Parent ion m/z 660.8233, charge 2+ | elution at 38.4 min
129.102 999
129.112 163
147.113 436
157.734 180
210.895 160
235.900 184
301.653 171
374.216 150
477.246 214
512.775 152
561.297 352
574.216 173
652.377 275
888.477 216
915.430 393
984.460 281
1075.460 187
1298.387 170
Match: MNREEALAC[Carbamidomethyl]VK (confidence 0.90)
Modifications: carbamidomethylation on C9 | Molecular formula: C53H93N17O18S2 | Intensity explained: 49% | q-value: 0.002 | Protein match: bis(5'-nucleosyl)-tetraphosphatase (symmetrical) (BATR1942_11135, A0ABM5LZ88) | Location: 1-11
Explained peaks: 129.102 y(1)-H2O; 147.113 y(1); 915.430 b(8); 477.246 y(4); 1075.460 b(9); 129.112 Imm-R

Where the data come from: Material from Bacillus atrophaeus ATCC 9372 was analysed. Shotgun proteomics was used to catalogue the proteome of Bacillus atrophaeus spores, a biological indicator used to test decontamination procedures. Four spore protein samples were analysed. Spore proteins briefly migrated on SDS-PAGE, excised as a single band, trypsin digested, and analysed by LC-MS/MS on a Q Exactive HF. Sample conditions: strain: ATCC 9372; material: spores; extract: SDS-PAGE single band, trypsin digest. Enzyme: trypsin. The experiment used Q Exactive HF as its mass spectrometer.